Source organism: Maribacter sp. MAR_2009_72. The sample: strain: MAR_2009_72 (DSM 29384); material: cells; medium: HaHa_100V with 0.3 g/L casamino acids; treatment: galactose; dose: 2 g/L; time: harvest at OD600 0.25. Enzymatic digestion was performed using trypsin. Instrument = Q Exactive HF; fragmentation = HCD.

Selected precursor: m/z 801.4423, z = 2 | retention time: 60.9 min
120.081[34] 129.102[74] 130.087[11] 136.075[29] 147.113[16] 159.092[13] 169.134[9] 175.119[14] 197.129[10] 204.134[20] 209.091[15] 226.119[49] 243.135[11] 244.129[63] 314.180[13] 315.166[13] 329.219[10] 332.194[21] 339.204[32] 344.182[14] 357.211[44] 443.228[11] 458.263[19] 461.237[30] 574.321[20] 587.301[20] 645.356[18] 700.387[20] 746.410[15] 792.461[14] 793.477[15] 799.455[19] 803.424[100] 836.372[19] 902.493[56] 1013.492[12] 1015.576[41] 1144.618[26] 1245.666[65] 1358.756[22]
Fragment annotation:
| m/z | ion |
|---|---|
| 803.424 | y8 |
| 129.102 | y1-H2O |
| 1245.666 | y12 |
| 244.129 | b2 |
| 902.493 | y9 |
| 226.119 | b2-H2O |
| 357.211 | b3 |
| 1015.576 | y10 |
| 339.204 | b3-H2O |
| 461.237 | y4 |
| 1144.618 | y11 |
| 1358.756 | y13 |
| 332.194 | y3 |
| 204.134 | y2 |
| 587.301 | b5 |
| 574.321 | y5 |
| 700.387 | b6 |
| 799.455 | b7 |
| 458.263 | b4 |
| 645.356 | y6 |
| 147.113 | y1 |
| 746.410 | y7 |
| 344.182 | int. ITE |
| 314.180 | y3-H2O |
| 315.166 | y3-NH3 |
| 130.087 | y1-NH3 |
| 243.135 | int. EL |
| 443.228 | y4-H2O |
| 329.219 | a3 |
Peptide call: DKITELVGTAIEQGK, firm, 99%
PTMs: none | Calculated mass: 1600.8672 Da | Explained intensity: 82% | Backbone bonds with an ion: 13 of 14 | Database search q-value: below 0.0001